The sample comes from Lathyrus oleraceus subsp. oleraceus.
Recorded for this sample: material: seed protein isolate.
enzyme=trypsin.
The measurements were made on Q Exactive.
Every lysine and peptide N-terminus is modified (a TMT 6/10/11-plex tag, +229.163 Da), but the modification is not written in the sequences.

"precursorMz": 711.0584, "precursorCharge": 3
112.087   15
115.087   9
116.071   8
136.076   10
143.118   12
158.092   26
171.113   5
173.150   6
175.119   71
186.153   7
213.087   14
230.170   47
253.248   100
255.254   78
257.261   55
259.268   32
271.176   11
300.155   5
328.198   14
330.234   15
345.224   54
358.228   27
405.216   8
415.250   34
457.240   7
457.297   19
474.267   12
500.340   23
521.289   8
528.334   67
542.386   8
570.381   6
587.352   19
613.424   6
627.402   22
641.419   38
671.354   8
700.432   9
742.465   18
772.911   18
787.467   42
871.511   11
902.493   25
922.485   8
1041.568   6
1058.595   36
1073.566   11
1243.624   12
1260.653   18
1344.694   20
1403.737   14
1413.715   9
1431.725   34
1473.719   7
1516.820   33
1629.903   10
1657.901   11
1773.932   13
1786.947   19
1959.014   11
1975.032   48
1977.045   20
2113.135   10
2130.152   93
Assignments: 175.119 (y1 +R) | 345.224 (y3 +GL) | 474.267 (y4 +E) | 587.352 (y5 +I) | 700.432 (y6 +I) | 787.467 (y7 +S) | 902.493 (y8 +D) | 1058.595 (y9 +R) | 1260.653 (y11 +SD) | 1773.932 (y16) | 358.228 (b1 +Q) | 415.250 (b2 +G) | 528.334 (b3 +L) | 641.419 (b4 +I) | 742.465 (b5 +T) | 871.511 (b6 +E) | 1073.566 (b8 +SD) | 1344.694 (b10 +RD) | 1431.725 (b11 +S) | 772.911 (b12^2+ +I) | 1657.901 (b13 +I) | 1786.947 (b14 +E) | 922.485 (b15^2+ +G) | 158.092 (y1-NH3) | 271.176 (y2-NH3) | 328.198 (y3-NH3) | 457.240 (y4-NH3) | 1041.568 (y9-NH3) | 521.289 (y9-NH3^2+) | 1243.624 (y11-NH3) | 1473.719 (y13-NH3) | 1413.715 (b11-H2O) | 330.234 (a1) | 500.340 (a3) | 613.424 (a4) | 1403.737 (a11) | 1629.903 (a13) | 143.118 (int GL-CO) | 171.113 (int GL) | 300.155 (int IEG) | 112.087 (immonium R-NH3) | 230.170 (whole tag)
Suggested sequence: QGLITESDRDSIIEGLR
Estimated confidence: 0.99
Other candidates: none close
Modified residues: only the fixed ones | Theoretical neutral mass: 2130.1484 Da | Precursor mass error: +2.4 ppm | Backbone bonds with an ion: 15 of 16